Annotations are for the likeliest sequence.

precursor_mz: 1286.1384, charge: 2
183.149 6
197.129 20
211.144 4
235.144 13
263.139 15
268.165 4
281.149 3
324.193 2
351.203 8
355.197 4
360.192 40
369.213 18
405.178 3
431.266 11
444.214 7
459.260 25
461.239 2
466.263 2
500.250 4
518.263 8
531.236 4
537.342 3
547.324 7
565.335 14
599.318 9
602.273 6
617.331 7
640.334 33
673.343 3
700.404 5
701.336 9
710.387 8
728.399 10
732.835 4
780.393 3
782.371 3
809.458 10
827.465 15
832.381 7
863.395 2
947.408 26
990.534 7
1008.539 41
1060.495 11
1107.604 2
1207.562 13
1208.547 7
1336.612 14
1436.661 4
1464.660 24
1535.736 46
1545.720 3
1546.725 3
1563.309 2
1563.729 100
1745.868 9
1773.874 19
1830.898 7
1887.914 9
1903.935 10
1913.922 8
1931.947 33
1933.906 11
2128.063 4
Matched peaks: 183.149 is int PI-CO | 197.129 is int VP | 211.144 is int PI | 263.139 is y2-H2O | 268.165 is int PIG | 281.149 is y2 | 355.197 is int GTPV | 360.192 is int PVY | 369.213 is int PIGT | 405.178 is int FEQ | 444.214 is y3 | 459.260 is int PVYV | 461.239 is int TPVY | 466.263 is int PIGTP | 518.263 is int LFEQ | 531.236 is b4 | 565.335 is int PIGTPV | 602.273 is b5 | 640.334 is y5 | 673.343 is a6 | 701.336 is b6 | 732.835 is b12^2+ | 780.393 is y7-H2O | 782.371 is b13^2+ | 832.381 is b7 | 947.408 is b8 | 990.534 is y9-H2O | 1008.539 is y9 | 1060.495 is b9 | 1107.604 is y10 | 1207.562 is b10 | 1336.612 is b11 | 1436.661 is a12 | 1464.660 is b12 | 1535.736 is a13 | 1545.720 is b13-H2O | 1546.725 is b13-H2O M+1 | 1563.729 is b13 | 1745.868 is a15 | 1773.874 is b15 | 1830.898 is b16 | 1903.935 is a17 | 1913.922 is b17-H2O | 1931.947 is b17 | 2128.063 is b19
Best hit: MRNEAVMDLFEQVPIGTPVYVY (0.99)
Elemental formula: C117H179N27O34S2 | Monoisotopic mass: 2570.2549 Da | Explained intensity: 82% | Backbone bonds with an ion: 15 of 21 | Protein match: ErfK/YbiS/YcfS/YnhG family protein (Pden_0522, A1AZE0) | Location: 171-192 | Protein's organism: Paracoccus denitrificans | Order taken from the database: M1-E4, P14-I15, P18-V19, V21-Y22

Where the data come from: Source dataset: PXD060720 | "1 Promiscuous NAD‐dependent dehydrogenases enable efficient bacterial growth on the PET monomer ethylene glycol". Sample origin: Paracoccus denitrificans SD1. The digesting enzyme was trypsin. Instrument: Orbitrap Exploris 480, HCD.